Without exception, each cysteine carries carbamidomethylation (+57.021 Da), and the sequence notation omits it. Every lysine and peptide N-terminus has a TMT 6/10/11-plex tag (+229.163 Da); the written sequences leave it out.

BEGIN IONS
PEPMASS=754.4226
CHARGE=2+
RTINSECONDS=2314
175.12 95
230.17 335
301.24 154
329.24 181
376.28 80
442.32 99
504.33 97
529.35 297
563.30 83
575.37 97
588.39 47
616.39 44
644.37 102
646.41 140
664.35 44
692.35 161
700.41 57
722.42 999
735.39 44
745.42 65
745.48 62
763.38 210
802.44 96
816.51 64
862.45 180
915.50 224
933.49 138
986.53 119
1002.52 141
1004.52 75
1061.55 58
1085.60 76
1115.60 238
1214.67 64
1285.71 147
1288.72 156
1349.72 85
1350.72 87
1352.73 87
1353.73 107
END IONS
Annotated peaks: 175.12 y1, 644.37 y6, 745.42 y7, 329.24 b1, 442.32 b2, 616.39 b4, 915.50 y9-64, 1002.52 y10-64, 1115.60 y11-64, 986.53 b8-64, 1085.60 b9-64, 301.24 a1, 588.39 a4, 722.42 precursor-64^2+, 230.17 tag ion
Putative peptide: VLSSM[+15.9949]TDAVLAR (prob. 95%)
Elemental formula: C61[13C]4H115N16[15N]O21S
Theoretical neutral mass: 1506.8279 Da
Precursor mass error: +1.8 ppm
Bond coverage: 6 of 11
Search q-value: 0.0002
Protein match: Ornithine transcarbamylase, mitochondrial (Otc, P11725)
Residues: 130-141
Probable co-eluting peptide: GFEEAVAAGAK (2+), giving 376.28 y1, 504.33 y3, 563.30 b3, 575.37 y4, 646.41 y5, 692.35 b4, 745.48 y6, 763.38 b5, 816.51 y7, 862.45 b6, 933.49 b7, 1004.52 b8, 1061.55 b9

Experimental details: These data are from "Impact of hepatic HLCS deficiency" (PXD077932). Sample from Mus musculus. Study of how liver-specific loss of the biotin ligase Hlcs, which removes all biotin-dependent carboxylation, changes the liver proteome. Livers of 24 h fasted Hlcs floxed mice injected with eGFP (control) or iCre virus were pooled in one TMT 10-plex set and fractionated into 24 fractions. The peptides come from proteins digested with trypsin. Instrument = Orbitrap Fusion Lumos; fragmentation = HCD.